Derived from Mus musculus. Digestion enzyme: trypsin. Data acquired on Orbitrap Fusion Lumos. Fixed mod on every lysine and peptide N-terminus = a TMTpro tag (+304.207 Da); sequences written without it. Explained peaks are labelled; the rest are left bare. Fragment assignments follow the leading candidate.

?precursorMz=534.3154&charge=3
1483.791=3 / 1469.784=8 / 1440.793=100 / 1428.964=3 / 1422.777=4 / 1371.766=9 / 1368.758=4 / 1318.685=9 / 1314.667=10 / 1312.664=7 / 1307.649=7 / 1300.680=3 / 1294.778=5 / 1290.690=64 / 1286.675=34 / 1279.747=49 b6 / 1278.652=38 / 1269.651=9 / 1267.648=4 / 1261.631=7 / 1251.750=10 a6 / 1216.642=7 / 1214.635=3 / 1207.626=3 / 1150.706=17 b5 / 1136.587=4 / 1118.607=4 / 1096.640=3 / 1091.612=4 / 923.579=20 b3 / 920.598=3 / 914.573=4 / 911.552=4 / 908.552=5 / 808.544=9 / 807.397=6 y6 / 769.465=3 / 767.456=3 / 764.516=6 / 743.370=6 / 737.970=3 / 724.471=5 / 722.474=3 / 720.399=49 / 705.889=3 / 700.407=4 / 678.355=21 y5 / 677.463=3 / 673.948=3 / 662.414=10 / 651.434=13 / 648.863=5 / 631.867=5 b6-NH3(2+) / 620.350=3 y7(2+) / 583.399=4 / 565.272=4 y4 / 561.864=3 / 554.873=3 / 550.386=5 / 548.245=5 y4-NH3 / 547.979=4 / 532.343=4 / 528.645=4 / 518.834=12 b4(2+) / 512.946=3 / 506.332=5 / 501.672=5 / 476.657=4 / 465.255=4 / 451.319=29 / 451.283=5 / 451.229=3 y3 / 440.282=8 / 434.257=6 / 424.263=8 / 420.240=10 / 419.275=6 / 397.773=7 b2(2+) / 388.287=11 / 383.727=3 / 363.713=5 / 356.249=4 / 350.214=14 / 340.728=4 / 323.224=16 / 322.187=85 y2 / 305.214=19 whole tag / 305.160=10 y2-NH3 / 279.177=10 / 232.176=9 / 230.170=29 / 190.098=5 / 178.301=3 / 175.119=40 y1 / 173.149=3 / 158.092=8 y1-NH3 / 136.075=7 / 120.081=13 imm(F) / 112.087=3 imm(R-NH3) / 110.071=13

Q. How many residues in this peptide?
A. Residues: 8.

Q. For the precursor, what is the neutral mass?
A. Using (m/z − 1.00728) × 3, the mass is 1599.924 Da.

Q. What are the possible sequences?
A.
  GKELNEFR, very high, 99%

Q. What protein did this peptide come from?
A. Prefoldin subunit 2 (Pfdn2, O70591), residues 112 to 119.

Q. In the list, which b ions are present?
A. b2, b3, b4, b5 and b6.